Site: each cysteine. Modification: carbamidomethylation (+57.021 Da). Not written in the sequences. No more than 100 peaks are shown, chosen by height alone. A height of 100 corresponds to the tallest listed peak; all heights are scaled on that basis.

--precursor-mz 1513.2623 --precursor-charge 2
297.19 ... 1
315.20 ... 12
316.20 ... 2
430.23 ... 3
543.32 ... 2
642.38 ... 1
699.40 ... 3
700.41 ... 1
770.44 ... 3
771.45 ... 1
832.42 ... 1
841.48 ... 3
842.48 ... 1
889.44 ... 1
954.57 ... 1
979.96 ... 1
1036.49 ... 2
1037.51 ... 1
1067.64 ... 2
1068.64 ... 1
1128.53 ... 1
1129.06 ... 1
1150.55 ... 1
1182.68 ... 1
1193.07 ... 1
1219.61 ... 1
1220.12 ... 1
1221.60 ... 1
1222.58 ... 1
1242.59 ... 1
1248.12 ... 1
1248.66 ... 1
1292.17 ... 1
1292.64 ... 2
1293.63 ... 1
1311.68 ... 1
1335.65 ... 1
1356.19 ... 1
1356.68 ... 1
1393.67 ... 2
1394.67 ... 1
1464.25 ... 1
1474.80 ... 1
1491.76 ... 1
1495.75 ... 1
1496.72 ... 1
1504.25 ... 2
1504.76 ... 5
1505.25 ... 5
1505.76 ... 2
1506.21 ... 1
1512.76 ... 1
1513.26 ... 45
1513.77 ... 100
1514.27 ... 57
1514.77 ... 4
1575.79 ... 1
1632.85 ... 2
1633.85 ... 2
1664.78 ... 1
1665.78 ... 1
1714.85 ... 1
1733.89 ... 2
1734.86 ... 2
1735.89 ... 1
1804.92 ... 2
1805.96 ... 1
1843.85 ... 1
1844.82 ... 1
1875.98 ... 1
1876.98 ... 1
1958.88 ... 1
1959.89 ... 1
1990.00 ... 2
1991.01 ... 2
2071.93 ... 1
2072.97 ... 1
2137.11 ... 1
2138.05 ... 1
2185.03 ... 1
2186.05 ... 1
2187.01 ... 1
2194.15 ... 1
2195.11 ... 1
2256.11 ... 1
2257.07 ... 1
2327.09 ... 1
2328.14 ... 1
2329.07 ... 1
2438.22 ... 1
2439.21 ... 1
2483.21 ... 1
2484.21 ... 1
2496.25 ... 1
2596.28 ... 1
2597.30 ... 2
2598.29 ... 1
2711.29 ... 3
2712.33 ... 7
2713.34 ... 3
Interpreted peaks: [(315.20, "y3 +PAK"), (430.23, "y4 +D"), (543.32, "y5 +I"), (642.38, "y6 +V"), (699.40, "y7 +G"), (770.44, "y8 +A"), (841.48, "y9 +A"), (954.57, "y10 +L"), (1067.64, "y11 +L"), (1182.68, "y12 +D"), (1474.80, "y14 +YE"), (1632.85, "y16 +GT"), (1733.89, "y17 +T"), (1804.92, "y18 +A"), (1875.98, "y19 +A"), (1990.00, "y20 +N"), (2137.11, "y21 +F"), (2438.22, "y24 +PFG"), (1219.61, "y24^2"), (1248.12, "y25^2 +G"), (832.42, "b8"), (889.44, "b9 +G"), (1036.49, "b10 +F"), (1150.55, "b11 +N"), (1221.60, "b12 +A"), (1292.64, "b13 +A"), (1393.67, "b14 +T"), (1843.85, "b18"), (1958.88, "b19 +D"), (979.96, "b19^2"), (2071.93, "b20 +L"), (2185.03, "b21 +L"), (2256.11, "b22 +A"), (1128.53, "b22^2"), (2327.09, "b23 +A"), (2483.21, "b25 +GV"), (2596.28, "b26 +I"), (2711.29, "b27 +D"), (1356.19, "b27^2"), (297.19, "y3-H2O"), (1504.25, "precursor-H2O^2"), (1504.76, "precursor-NH3^2"), (1513.26, "precursor^2"), (316.20, "y3 13C"), (700.41, "y7 13C"), (842.48, "y9 13C"), (1068.64, "y11 13C"), (1220.12, "y24^2 13C"), (1356.68, "b27^2 13C"), (1394.67, "b14 13C"), (1505.25, "precursor-NH3^2 13C"), (1505.76, "precursor-NH3^2 13C2"), (1513.77, "precursor^2 13C"), (1514.27, "precursor^2 13C2"), (1514.77, "precursor^2 13C3"), (1633.85, "y16 13C"), (1876.98, "y19 13C"), (1959.89, "b19 13C"), (1991.01, "y20 13C"), (2186.05, "b21 13C"), (2439.21, "y24 13C"), (2484.21, "b25 13C"), (2597.30, "b26 13C"), (2598.29, "b26 13C2")]
Peptide call: VKESSGPFGFNAATGTYEDLLAAGVIDPAK, probability 99%
Mods: none
Intensity explained: 89%
Protein's organism: Myxococcus xanthus
Precursor neutral mass: 3024.510 Da
Stretches of unproven order: V1-S5, P7-F8, G15-T16, Y17-E18, P28-K30

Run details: organism=Myxococcus xanthus DK 1622. Sample details: strain: DK1622 background; material: cells. For digestion, trypsin was used. Mass spectrometer: Orbitrap Exploris 480. Fragmentation method: HCD.